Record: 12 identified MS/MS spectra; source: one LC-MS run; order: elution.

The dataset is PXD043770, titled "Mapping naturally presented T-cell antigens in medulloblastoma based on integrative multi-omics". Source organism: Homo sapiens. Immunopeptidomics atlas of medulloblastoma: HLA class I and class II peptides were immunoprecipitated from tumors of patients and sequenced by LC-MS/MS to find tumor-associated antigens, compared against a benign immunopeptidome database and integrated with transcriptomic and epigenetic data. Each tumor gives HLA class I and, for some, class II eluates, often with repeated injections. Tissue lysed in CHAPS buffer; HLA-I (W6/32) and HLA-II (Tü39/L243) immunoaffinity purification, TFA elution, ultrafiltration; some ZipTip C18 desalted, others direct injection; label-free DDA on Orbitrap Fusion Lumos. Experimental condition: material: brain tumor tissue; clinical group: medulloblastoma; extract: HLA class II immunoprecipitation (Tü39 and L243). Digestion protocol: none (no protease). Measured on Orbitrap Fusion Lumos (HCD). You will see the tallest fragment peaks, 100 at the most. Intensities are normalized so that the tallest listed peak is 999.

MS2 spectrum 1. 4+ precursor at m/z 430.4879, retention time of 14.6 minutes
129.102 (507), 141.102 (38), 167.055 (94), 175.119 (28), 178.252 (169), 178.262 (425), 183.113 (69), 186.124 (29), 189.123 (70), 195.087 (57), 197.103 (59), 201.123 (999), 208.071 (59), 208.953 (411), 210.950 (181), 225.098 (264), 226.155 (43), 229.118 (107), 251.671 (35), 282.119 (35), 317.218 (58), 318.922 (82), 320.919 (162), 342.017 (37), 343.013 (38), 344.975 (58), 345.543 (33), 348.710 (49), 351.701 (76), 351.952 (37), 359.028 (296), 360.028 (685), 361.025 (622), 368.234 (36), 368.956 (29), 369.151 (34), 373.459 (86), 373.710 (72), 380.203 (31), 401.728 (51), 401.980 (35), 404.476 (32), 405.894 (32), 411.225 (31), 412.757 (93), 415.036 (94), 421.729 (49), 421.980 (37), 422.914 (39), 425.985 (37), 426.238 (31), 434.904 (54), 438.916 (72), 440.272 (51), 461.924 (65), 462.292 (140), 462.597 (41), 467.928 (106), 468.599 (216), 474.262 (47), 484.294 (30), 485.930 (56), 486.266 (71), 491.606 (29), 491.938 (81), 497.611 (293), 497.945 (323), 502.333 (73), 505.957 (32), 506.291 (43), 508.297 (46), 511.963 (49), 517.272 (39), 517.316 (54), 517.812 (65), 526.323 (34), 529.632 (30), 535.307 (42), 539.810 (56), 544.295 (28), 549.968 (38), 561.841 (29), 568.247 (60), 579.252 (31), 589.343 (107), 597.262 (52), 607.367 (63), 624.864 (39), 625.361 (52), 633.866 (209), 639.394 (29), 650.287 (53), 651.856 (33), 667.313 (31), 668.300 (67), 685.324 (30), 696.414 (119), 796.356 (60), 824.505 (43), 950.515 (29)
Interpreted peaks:
- 189.123: y2
- 317.218: y3
- 502.333: y5
- 251.671: y5++
- 639.394: y6
- 696.414: y7
- 348.710: y7++
- 824.505: y8
- 412.757: y8++
- 462.292: y9++
- 526.323: y10++
- 561.841: y11++
- 633.866: y13++
- 422.914: y13+++
- 468.599: y14+++
- 351.701: y14++++
- 497.611: y15+++
- 373.459: y15++++
- 535.307: y16+++
- 401.728: y16++++
- 229.118: b2
- 597.262: b6
- 668.300: b7
- 796.356: b8
- 517.812: y10-NH3++
- 624.864: y13-H2O++
- 579.252: b6-H2O
- 650.287: b7-H2O
- 201.123: a2
- 425.985: precursor-H2O++++
- 282.119: int SHG
- 369.151: int SHGS
- 380.203: int KGHG
- 351.952: y14++++ M+1
- 373.710: y15++++ M+1
- 401.980: y16++++ M+1
- 426.238: precursor-H2O++++ M+1
- 497.945: y15+++ M+1
- 625.361: y13-H2O++ M+1
Sequence: DLSHGSAQVKGHGKKVA - 99%
Molecular formula: C73H123N25O23
Matched intensity: 39%
Backbone bonds with an ion: 13 of 16
Precursor neutral mass: 1717.922 Da

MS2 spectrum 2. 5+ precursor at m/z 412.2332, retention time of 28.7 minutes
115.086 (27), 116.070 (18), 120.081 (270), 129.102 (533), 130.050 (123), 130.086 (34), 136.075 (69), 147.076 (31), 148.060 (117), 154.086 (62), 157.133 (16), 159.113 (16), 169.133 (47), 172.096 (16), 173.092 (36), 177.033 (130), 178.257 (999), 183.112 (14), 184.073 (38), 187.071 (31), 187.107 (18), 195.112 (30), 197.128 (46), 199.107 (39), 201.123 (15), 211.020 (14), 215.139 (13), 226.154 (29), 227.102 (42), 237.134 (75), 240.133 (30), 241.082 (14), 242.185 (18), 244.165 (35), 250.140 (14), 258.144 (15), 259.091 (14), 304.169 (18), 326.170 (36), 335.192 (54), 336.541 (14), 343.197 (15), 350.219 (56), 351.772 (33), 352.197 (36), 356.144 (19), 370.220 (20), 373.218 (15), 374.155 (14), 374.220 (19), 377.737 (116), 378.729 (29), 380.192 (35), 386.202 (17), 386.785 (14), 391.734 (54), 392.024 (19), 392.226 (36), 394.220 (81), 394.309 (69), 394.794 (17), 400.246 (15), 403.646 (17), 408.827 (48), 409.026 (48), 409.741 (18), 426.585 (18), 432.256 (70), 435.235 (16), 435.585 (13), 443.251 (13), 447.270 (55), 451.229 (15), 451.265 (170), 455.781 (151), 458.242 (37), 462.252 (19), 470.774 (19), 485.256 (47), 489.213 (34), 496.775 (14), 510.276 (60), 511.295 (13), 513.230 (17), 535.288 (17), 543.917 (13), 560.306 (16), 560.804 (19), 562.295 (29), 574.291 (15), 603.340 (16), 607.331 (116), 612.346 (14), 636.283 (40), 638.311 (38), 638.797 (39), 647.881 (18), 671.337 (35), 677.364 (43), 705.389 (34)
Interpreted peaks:
- 373.218: y3
- 510.276: y4
- 607.331: y5
- 304.169: y5++
- 574.291: y10++
- 250.140: b4++
- 335.192: b6++
- 391.734: b7++
- 455.781: b8++
- 336.541: b9+++
- 199.107: y2-H2O
- 447.270: b8-NH3++
- 603.340: b11-H2O++
- 408.827: precursor-NH3^5
- 409.026: precursor-NH3^5 M+1
Sequence: RGERLGIKPESVQPHRPT - 90%
Molecular formula: C88H149N31O26
Matched intensity: 13%
Backbone bonds with an ion: 8 of 17
Precursor neutral mass: 2056.130 Da

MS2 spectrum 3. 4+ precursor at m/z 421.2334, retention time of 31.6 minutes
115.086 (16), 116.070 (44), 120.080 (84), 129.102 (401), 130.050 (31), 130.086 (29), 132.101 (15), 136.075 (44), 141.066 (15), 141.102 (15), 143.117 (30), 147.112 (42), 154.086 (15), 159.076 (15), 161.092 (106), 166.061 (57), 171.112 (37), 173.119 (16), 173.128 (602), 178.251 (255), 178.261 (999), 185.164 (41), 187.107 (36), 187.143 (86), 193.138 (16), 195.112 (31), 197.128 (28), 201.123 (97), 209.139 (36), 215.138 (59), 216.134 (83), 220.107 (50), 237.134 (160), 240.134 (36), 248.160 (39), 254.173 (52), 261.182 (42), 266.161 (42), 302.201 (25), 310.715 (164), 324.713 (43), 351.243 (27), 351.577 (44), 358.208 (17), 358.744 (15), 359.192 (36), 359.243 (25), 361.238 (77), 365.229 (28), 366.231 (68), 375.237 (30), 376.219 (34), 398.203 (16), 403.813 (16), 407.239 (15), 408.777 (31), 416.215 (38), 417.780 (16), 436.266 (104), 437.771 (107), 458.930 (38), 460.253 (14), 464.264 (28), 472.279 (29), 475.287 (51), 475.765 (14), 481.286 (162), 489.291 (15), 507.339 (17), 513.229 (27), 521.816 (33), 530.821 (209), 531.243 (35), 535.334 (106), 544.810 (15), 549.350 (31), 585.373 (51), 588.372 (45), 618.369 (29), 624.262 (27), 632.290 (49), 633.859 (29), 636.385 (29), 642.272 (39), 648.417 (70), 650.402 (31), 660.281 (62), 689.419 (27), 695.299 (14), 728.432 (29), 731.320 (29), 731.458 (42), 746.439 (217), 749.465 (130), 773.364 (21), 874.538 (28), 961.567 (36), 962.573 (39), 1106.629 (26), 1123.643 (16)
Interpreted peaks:
- 161.092: y2
- 237.134: b2
- 365.229: b3
- 436.266: b4
- 535.334: b5
- 648.417: b6
- 324.713: b6++
- 749.465: b7
- 375.237: b7++
- 489.291: b9++
- 731.458: b7-H2O
- 366.231: b7-H2O++
- 544.810: b10-H2O++
- 209.139: a2
- 507.339: a5
Sequence: VHKAVLTIDEKGTEAA - 90%
Molecular formula: C73H124N20O25
Matched intensity: 14%
Backbone bonds with an ion: 8 of 15
Precursor neutral mass: 1680.904 Da

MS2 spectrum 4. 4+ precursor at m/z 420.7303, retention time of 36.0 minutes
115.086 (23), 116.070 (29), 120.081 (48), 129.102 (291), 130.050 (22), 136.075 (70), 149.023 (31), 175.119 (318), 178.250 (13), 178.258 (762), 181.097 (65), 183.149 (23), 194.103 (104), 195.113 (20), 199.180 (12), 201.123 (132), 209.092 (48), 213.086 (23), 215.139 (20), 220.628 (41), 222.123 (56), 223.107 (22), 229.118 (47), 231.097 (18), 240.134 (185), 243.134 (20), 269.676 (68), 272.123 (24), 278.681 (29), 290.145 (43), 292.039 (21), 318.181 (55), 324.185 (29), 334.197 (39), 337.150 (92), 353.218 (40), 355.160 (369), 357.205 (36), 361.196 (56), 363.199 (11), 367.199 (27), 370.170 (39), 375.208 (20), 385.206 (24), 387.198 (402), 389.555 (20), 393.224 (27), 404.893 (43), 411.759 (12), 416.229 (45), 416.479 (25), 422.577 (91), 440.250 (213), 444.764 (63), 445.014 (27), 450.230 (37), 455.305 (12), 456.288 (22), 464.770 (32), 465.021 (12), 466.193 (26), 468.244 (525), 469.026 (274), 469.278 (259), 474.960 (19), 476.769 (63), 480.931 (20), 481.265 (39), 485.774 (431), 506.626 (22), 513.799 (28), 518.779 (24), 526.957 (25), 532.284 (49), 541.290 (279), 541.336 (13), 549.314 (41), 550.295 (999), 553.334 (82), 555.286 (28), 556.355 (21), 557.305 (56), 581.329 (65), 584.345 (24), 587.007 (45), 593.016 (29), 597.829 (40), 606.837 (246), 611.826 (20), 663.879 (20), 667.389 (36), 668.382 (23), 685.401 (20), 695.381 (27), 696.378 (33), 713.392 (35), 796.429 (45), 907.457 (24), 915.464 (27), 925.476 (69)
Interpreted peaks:
- 175.119: y1
- 290.145: y2
- 387.198: y3
- 194.103: y3++
- 557.305: y5
- 357.205: y6++
- 485.774: y8++
- 324.185: y8+++
- 550.295: y9++
- 367.199: y9+++
- 606.837: y10++
- 404.893: y10+++
- 480.931: y12+++
- 240.134: b2
- 355.160: b3
- 468.244: b4
- 581.329: b5
- 375.208: b9+++
- 597.829: b10++
- 370.170: y3-NH3
- 696.378: y6-NH3
- 476.769: y8-H2O++
- 541.290: y9-H2O++
- 222.123: b2-H2O
- 223.107: b2-NH3
- 337.150: b3-H2O
- 450.230: b4-H2O
- 440.250: a4
- 553.334: a5
- 416.229: precursor-H2O++++
- 416.479: precursor-NH3++++
- 201.123: int DI-CO
- 213.086: int PD
- 215.139: int LE-CO
- 229.118: int DI
- 243.134: int LE
- 455.305: int KRAV
Sequence: [-17.0265]-QKDILEEKRAVPDR - 90%
Molecular formula: C72H122N22O24
Matched intensity: 60%
Backbone bonds with an ion: 11 of 13
Precursor neutral mass: 1678.892 Da

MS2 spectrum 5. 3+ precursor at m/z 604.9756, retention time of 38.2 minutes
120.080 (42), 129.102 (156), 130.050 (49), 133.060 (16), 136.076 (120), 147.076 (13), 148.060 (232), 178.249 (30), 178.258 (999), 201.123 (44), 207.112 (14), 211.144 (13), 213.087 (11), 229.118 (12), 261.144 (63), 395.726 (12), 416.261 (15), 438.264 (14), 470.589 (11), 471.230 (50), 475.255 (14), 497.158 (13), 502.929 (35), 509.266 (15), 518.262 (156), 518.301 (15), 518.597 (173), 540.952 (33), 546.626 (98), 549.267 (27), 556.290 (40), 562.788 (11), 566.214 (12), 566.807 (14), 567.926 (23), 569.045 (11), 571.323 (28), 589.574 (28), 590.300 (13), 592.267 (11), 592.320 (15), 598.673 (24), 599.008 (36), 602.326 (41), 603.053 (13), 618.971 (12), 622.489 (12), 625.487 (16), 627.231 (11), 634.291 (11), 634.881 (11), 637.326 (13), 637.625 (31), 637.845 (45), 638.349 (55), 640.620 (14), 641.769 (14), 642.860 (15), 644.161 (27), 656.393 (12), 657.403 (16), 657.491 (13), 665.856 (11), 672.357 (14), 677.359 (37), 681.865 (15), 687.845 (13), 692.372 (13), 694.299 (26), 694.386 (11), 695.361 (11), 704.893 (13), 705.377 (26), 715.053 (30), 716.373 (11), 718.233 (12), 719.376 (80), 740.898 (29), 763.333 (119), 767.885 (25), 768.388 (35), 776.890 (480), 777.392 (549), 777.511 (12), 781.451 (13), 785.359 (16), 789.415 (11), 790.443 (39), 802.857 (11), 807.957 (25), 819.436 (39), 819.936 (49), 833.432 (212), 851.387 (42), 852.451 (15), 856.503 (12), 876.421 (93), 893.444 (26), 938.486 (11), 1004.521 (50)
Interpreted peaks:
- 148.060: y1
- 261.144: y2
- 471.230: b4
- 634.291: b5
- 763.333: b6
- 876.421: b7
- 1004.521: b8
- 566.807: b9++
- 602.326: b10++
- 637.845: b11++
- 719.376: b12++
- 776.890: b13++
- 833.432: b14++
- 130.050: y1-H2O
- 767.885: b13-H2O++
- 136.076: imm(Y)
- 638.349: b11++ M+1
- 768.388: b13-H2O++ M+1
- 777.392: b13++ M+1
Sequence: AQRDYELKKAAYDIE - 99%
Molecular formula: C80H125N21O27
Matched intensity: 43%
Backbone bonds with an ion: 11 of 14
Precursor neutral mass: 1811.905 Da

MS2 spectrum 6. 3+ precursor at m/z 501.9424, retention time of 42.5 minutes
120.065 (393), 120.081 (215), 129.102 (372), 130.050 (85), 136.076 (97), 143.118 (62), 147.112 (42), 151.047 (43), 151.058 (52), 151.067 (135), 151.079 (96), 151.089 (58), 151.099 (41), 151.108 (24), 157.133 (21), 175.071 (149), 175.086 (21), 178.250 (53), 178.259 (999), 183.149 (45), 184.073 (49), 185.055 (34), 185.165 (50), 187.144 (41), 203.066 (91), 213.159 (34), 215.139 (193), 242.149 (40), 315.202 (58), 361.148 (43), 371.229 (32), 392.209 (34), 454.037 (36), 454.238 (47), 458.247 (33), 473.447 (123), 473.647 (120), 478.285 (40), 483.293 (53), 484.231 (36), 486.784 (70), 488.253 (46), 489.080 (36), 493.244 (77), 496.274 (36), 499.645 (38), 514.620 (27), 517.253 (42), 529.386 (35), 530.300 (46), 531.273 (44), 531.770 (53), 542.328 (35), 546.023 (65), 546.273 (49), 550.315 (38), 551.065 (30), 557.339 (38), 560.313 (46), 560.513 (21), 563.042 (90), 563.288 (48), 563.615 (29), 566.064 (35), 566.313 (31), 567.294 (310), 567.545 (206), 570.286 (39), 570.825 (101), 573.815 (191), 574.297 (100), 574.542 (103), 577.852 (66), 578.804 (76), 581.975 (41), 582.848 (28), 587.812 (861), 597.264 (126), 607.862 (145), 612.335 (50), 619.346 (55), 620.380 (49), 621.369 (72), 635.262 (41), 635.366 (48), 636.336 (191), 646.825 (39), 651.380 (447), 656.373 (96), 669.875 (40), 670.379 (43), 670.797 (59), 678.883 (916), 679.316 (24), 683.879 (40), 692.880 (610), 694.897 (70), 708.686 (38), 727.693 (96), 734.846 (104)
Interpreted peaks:
- 120.065: y1
- 557.339: y10++
- 607.862: y11++
- 651.380: y12++
- 694.897: y13++
- 203.066: b2
- 531.273: b10++
- 587.812: b11++
- 636.336: b12++
- 692.880: b13++
- 215.139: y2-H2O
- 185.055: b2-H2O
- 578.804: b11-H2O++
- 683.879: b13-H2O++
- 175.071: a2
- 531.770: b10++ M+1
Sequence: DSSTLGRTRSLPIT - 99%
Molecular formula: C62H110N20O23
Matched intensity: 32%
Backbone bonds with an ion: 8 of 13
Precursor neutral mass: 1502.805 Da

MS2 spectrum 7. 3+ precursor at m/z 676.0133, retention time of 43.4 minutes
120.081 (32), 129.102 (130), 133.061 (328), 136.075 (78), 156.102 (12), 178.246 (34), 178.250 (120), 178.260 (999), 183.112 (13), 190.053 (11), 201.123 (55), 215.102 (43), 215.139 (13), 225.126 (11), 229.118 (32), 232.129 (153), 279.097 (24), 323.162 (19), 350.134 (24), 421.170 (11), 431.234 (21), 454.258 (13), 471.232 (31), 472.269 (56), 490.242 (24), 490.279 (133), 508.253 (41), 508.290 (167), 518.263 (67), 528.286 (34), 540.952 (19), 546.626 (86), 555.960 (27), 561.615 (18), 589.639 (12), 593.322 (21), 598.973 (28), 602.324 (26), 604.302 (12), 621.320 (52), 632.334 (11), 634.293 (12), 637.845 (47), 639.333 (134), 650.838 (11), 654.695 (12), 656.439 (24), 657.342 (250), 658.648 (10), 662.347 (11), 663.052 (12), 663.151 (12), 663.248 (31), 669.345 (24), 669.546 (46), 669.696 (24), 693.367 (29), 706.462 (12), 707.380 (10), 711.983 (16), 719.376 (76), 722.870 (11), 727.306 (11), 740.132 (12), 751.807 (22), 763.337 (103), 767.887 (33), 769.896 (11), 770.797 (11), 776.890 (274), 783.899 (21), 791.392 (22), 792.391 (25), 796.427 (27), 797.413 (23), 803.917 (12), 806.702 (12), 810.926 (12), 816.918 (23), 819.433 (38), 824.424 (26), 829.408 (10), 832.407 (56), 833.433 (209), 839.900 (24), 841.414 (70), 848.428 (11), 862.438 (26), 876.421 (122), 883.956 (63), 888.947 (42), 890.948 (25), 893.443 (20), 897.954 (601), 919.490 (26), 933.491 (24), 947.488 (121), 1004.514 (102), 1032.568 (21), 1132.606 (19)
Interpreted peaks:
- 133.061: y1
- 232.129: y2
- 471.232: b4
- 634.293: b5
- 763.337: b6
- 876.421: b7
- 1004.514: b8
- 1132.606: b9
- 602.324: b10++
- 637.845: b11++
- 719.376: b12++
- 776.890: b13++
- 833.433: b14++
- 897.954: b15++
- 947.488: b16++
- 215.102: y2-NH3
- 769.896: y13-NH3++
- 593.322: b10-H2O++
- 767.887: b13-H2O++
- 824.424: b14-H2O++
- 888.947: b15-H2O++
- 848.428: a7
- 201.123: int DI-CO
- 229.118: int DI
- 279.097: int DY
- 350.134: int AYD
- 421.170: int AAYD
- 136.075: imm(Y)
Sequence: AQRDYELKKAAYDIEVN - 99%
Molecular formula: C89H140N24O30
Matched intensity: 43%
Backbone bonds with an ion: 13 of 16
Precursor neutral mass: 2025.018 Da

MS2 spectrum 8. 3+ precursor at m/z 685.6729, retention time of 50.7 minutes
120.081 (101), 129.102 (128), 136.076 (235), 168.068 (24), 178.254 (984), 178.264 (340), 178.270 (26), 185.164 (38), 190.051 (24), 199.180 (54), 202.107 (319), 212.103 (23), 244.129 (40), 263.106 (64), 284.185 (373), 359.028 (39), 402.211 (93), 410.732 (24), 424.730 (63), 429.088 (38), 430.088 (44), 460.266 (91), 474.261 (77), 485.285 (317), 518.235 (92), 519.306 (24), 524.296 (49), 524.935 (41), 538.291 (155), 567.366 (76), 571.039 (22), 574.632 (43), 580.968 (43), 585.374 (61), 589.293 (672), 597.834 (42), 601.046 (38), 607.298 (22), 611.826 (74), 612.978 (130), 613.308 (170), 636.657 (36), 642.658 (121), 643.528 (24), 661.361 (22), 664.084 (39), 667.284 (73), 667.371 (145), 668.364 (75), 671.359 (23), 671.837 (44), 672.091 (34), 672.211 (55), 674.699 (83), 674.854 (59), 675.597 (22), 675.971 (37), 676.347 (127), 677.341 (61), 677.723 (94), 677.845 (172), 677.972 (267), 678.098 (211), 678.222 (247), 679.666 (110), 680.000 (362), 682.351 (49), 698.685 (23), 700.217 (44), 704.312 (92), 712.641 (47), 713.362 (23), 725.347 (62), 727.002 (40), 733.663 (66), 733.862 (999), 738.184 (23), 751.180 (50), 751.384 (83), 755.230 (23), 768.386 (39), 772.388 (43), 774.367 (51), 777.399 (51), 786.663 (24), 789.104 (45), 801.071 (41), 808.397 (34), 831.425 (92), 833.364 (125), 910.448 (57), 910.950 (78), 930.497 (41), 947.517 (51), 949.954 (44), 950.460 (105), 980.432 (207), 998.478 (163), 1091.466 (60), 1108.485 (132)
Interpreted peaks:
- 589.293: y5
- 704.312: y6
- 833.364: y7
- 980.432: y8
- 1108.485: y9
- 949.954: y16++
- 424.730: b7++
- 947.517: b8
- 474.261: b8++
- 538.291: b9++
- 611.826: b10++
- 676.347: b11++
- 733.862: b12++
- 1091.466: y9-NH3
- 667.371: b6-H2O
- 668.364: b6-NH3
- 831.425: b7-NH3
- 930.497: b8-NH3
- 725.347: b12-NH3++
- 910.448: b15-NH3++
- 679.666: precursor-H2O+++
- 680.000: precursor-NH3+++
- 120.081: imm(F)
- 136.076: imm(Y)
- 910.950: b15-NH3++ M+1
Sequence: RPRGFAYVQFEDVRDAE - 90%
Molecular formula: C91H135N27O28
Matched intensity: 39%
Backbone bonds with an ion: 7 of 16
Precursor neutral mass: 2053.997 Da

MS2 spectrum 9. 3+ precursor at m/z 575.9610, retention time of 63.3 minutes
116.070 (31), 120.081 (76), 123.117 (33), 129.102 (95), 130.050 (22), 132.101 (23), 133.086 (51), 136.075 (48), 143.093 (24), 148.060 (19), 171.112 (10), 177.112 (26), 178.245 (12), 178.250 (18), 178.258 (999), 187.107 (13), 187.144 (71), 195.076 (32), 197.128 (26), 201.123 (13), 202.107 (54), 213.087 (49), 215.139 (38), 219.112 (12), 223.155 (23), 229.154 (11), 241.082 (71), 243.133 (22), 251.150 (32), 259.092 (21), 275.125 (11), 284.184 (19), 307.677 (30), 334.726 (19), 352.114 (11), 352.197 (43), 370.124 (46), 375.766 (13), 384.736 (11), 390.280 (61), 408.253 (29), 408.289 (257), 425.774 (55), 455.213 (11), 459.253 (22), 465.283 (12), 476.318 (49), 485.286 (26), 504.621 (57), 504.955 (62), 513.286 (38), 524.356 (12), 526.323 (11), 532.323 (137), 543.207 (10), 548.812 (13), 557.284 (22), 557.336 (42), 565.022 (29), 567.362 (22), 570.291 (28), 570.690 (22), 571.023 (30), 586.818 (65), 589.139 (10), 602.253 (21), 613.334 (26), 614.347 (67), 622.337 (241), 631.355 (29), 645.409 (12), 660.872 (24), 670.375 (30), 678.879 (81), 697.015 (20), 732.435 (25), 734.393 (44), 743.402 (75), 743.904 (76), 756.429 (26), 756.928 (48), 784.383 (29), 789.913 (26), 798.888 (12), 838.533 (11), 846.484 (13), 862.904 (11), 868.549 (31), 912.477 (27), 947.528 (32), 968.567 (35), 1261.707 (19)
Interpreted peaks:
- 148.060: y1
- 543.207: y4
- 784.383: y6
- 912.477: y7
- 513.286: y8++
- 586.818: y9++
- 622.337: y10++
- 678.879: y11++
- 743.402: y12++
- 241.082: b2
- 370.124: b3
- 660.872: b11++
- 789.913: b13++
- 130.050: y1-H2O
- 259.092: y2-H2O
- 613.334: y10-H2O++
- 734.393: y12-H2O++
- 352.114: b3-H2O
- 213.087: a2
- 570.291: precursor-NH3+++
- 120.081: imm(F)
- 743.904: y12++ M+1
Sequence: [-17.0265]-QEEIAFLKKLHEEE - 99%
Molecular formula: C78H120N18O26
Matched intensity: 25%
Backbone bonds with an ion: 10 of 13
Precursor neutral mass: 1724.861 Da

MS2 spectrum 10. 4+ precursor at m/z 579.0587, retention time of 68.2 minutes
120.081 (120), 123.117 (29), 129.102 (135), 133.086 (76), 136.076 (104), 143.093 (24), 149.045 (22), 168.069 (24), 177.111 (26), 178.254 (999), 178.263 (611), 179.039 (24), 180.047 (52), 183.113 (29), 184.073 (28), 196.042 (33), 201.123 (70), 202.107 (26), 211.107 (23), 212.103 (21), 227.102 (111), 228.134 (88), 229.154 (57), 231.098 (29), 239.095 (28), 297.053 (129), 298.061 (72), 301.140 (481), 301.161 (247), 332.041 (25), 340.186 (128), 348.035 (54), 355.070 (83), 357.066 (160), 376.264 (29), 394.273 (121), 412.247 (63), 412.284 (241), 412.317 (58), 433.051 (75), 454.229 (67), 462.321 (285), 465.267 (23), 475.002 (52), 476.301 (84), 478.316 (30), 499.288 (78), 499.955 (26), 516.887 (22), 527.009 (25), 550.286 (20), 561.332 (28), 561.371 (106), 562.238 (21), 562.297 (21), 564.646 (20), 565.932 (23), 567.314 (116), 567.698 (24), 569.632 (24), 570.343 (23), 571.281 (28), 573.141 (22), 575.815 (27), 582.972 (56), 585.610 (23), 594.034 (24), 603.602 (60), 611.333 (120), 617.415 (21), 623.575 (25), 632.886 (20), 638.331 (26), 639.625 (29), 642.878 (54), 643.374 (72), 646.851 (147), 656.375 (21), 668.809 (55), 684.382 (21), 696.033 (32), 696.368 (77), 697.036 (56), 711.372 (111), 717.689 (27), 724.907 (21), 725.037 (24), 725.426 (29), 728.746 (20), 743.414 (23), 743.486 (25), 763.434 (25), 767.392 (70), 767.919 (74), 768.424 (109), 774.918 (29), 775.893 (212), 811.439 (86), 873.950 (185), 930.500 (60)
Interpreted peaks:
- 743.486: y6
- 575.815: y9++
- 611.333: y10++
- 646.851: y11++
- 711.372: y12++
- 775.893: y13++
- 873.950: y15++
- 582.972: y15+++
- 930.500: y16++
- 696.033: y18+++
- 228.134: b2
- 454.229: b4
- 567.314: b5
- 763.434: b7
- 638.331: y11-NH3++
- 211.107: b2-NH3
- 550.286: b5-NH3
- 136.076: imm(Y)
- 696.368: y18+++ M+1
Sequence: INPELPVEEAAEDYAKKLRQ - 90%
Molecular formula: C102H165N27O34
Matched intensity: 19%
Backbone bonds with an ion: 9 of 19
Precursor neutral mass: 2312.206 Da

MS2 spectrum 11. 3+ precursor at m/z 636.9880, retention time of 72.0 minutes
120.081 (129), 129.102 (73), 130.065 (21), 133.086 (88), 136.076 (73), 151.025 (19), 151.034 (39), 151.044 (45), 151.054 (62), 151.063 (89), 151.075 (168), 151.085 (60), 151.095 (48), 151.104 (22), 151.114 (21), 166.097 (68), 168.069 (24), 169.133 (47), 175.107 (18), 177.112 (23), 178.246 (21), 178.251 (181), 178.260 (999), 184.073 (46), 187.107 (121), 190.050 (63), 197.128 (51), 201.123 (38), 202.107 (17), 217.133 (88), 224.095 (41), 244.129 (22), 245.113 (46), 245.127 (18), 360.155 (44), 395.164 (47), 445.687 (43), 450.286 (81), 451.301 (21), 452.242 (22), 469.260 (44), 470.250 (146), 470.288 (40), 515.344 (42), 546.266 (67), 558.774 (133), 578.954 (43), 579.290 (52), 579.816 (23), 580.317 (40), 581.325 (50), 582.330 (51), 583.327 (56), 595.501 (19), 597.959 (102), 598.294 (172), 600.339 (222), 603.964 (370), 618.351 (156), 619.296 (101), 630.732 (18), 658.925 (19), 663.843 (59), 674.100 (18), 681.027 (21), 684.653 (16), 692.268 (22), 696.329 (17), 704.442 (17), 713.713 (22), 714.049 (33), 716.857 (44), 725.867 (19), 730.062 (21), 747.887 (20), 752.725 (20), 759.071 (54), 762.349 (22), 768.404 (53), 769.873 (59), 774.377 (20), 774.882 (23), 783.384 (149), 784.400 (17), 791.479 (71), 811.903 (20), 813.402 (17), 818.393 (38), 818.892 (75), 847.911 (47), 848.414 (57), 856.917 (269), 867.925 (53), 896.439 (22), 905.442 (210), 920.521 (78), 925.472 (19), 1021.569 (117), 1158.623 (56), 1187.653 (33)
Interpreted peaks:
- 175.107: y2
- 704.442: y6
- 791.479: y7
- 920.521: y8
- 1021.569: y9
- 1158.623: y10
- 579.816: y10++
- 725.867: y12++
- 783.384: y13++
- 856.917: y14++
- 905.442: y15++
- 603.964: y15+++
- 197.128: b2
- 867.925: b14++
- 716.857: y12-H2O++
- 774.377: y13-H2O++
- 847.911: y14-H2O++
- 896.439: y15-H2O++
- 169.133: a2
- 360.155: int PFD
- 120.081: imm(F)
- 136.076: imm(Y)
- 774.882: y13-H2O++ M+1
- 848.414: y14-H2O++ M+1
Sequence: VPFDYEHTESFRLLVG - 99%
Molecular formula: C89H129N21O26
Matched intensity: 28%
Backbone bonds with an ion: 10 of 15
Precursor neutral mass: 1907.942 Da

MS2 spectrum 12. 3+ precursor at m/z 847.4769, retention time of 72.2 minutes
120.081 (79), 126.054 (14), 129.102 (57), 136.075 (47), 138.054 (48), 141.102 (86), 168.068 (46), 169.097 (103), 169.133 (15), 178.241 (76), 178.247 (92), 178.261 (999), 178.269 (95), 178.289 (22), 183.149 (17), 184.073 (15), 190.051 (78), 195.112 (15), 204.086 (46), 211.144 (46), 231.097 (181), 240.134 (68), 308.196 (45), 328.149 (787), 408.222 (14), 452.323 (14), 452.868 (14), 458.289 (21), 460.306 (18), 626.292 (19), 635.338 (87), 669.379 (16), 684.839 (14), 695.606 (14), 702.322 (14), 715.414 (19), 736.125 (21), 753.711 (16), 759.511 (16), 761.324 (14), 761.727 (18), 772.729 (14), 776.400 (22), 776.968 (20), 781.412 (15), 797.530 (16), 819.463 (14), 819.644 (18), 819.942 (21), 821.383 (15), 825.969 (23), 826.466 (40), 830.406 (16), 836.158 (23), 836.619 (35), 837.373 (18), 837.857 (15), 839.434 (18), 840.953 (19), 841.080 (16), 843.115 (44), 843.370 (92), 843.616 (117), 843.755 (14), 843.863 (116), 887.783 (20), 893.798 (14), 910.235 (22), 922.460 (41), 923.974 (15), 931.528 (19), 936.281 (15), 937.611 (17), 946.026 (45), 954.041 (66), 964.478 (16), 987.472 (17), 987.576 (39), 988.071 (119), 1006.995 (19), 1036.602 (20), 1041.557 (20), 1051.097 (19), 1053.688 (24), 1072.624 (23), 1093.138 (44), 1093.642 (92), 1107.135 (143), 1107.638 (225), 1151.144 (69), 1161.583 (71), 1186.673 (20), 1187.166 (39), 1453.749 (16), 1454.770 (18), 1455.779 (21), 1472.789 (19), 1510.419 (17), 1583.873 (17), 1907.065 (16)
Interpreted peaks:
- 231.097: y2
- 328.149: y3
- 635.338: y6
- 1151.144: y21++
- 169.097: b2
- 240.134: b3
- 408.222: b5
- 1161.583: b11
- 1454.770: b14
- 1107.135: b21++
- 141.102: a2
- 308.196: int LPP
- 452.323: int KPLL
- 1107.638: b21++ M+1
- 1455.779: b14 M+1
Sequence: APAPAPEERIEPPVKPLLPPLPPD - 90%
Molecular formula: C119H190N28O33
Matched intensity: 35%
Backbone bonds with an ion: 8 of 23
Precursor neutral mass: 2539.409 Da